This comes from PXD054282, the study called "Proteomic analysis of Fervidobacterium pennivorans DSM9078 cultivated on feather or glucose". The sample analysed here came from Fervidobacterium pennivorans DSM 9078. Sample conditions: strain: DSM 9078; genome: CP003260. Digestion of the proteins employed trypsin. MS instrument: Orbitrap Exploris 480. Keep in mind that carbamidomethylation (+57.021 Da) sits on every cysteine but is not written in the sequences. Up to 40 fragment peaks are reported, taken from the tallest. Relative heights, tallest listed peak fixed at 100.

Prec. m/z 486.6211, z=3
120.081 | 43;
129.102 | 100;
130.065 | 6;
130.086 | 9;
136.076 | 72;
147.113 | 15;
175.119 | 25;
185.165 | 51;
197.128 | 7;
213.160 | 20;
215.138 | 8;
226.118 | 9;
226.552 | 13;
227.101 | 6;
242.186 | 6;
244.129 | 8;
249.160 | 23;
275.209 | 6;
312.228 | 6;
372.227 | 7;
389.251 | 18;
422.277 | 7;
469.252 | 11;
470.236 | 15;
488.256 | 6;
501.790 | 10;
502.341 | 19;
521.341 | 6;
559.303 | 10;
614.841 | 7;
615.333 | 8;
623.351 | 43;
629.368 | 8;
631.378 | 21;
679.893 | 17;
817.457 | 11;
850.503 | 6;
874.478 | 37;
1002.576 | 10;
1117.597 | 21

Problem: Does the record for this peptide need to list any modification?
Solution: Negative.

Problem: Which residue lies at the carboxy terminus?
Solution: Arginine, R.

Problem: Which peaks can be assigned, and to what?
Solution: 175.119 [y1 +R]; 389.251 [y3 +TI]; 631.378 [y5 +EI]; 817.457 [y6 +W]; 874.478 [y7 +G]; 1002.576 [y8 +K]; 501.790 [y8^2]; 1117.597 [y9 +D]; 559.303 [y9^2]; 623.351 [y10^2 +K]; 679.893 [y11^2 +L]; 213.160 [b2 +VL]; 372.227 [y3-NH3]; 614.841 [y10-NH3^2]; 185.165 [a2]; 197.128 [internal IT-H2O]; 215.138 [internal IT]; 242.186 [internal LK]; 244.129 [internal KD]

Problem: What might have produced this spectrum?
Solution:
1) VLKDKGWEITIR (0.99)